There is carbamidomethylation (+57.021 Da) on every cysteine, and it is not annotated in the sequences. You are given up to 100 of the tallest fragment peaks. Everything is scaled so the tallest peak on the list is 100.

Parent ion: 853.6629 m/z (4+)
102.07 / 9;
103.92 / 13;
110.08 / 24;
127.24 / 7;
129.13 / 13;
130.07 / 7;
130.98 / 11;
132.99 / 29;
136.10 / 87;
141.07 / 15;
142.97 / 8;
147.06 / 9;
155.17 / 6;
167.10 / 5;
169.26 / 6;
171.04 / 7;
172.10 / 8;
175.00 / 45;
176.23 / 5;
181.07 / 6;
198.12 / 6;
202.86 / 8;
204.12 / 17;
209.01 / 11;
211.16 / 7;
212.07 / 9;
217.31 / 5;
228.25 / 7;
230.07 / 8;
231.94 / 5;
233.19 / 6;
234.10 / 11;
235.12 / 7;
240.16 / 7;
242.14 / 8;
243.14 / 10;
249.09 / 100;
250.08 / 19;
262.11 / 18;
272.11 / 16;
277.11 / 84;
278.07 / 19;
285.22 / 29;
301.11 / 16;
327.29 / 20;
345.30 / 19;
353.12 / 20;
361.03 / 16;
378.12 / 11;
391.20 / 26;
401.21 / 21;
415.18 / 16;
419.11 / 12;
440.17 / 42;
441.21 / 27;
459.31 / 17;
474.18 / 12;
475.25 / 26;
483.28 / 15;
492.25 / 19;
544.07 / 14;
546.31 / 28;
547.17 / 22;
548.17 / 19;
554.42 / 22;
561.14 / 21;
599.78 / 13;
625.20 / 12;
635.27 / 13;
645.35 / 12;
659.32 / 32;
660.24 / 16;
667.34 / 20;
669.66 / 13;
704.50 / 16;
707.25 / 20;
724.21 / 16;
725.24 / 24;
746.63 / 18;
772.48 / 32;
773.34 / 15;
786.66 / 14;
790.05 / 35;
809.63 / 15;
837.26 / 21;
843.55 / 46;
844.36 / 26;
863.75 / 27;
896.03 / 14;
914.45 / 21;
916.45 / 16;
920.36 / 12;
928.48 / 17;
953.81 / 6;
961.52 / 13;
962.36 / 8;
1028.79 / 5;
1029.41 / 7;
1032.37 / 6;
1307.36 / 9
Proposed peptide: LYYLNGIECAASAMEM[+15.9949]SAIAAHNAALLAYHR
Assignment confidence: 50%
Next best: LYYLNGIECAASAM[+15.9949]EMSAIAAHNAALLAYHR, probability 45%
Measured neutral mass: 3410.622 Da
Annotation for the leading candidate: 175.00 = y1+; 475.25 = y3+; 546.31 = y4+; 659.32 = y5+; 772.48 = y6+; 843.55 = y7+; 914.45 = y8+; 790.05 = y15++; 863.75 = y16++; 1029.41 = y19++; 953.81 = y27+++; 277.11 = b2+; 440.17 = b3+; 667.34 = b5+; 724.21 = b6+; 837.26 = b7+; 707.25 = b6-NH3+; 249.09 = a2+; 103.92 = M immonium; 110.08 = H immonium; 136.10 = Y immonium; 660.24 = y5+ iso1; 773.34 = y6+ iso1; 844.36 = y7+ iso1

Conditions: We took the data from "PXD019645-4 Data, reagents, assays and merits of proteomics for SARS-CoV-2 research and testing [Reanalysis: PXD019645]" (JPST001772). Peptides were produced with trypsin as the protease. Mass spectrometer: Orbitrap Fusion Lumos. Fragment tolerance: 0.5 m/z.